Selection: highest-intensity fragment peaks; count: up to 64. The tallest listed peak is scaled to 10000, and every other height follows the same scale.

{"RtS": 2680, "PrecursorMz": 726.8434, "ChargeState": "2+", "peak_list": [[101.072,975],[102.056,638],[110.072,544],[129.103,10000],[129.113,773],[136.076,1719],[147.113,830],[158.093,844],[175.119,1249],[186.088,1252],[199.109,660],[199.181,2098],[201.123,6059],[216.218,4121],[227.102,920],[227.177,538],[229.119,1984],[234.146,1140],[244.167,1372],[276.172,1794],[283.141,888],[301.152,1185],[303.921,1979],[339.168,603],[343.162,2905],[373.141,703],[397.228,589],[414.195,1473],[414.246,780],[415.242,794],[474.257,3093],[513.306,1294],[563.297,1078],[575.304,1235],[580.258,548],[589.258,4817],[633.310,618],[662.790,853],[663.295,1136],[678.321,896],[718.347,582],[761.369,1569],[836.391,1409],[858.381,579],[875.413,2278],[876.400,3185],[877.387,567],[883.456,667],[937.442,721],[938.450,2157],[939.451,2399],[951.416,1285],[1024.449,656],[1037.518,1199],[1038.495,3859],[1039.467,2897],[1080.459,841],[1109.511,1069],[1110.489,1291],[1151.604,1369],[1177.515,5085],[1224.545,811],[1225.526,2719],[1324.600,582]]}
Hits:
1. KFPEDGSEPYGAR | almost certain, 99%
Mass error: +2.8 ppm; Matched intensity: 25%; Bonds covered: 7 of 12; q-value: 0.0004; Protein: Fructose-1,6-bisphosphatase isozyme 2 (Fbp2, P70695); Protein positions: 232-244; Organism: Mus musculus; Order not fixed by the main ion series: G6-E8, P9-A12
Peak labels: 175.12 (y1), 563.30 (y5), 836.39 (y8), 951.42 (y9), 1080.46 (y10), 1177.52 (y11), 589.26 (y11++), 1324.60 (y12), 662.79 (y12++), 276.17 (b2), 158.09 (y1-NH3), 761.37 (y7-H2O), 580.26 (y11-H2O++), 102.06 (imm(E)), 129.11 (imm(R)), 136.08 (imm(Y)), 663.30 (y12++ 13C)
Another precursor seems to contribute: DINAYNGETPTEK (2+, m/z 726.34): 147.11 (y1), 229.12 (b2), 343.16 (b3), 474.26 (y4), 575.30 (y5), 875.41 (y8), 1109.51 (y10)

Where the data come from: The sample was taken from Mus musculus. Experimental condition: genotype: wild type; health: healthy. Proteins were cut into peptides with trypsin. Fragmentation was carried out by HCD, with Q Exactive HF-X as the instrument.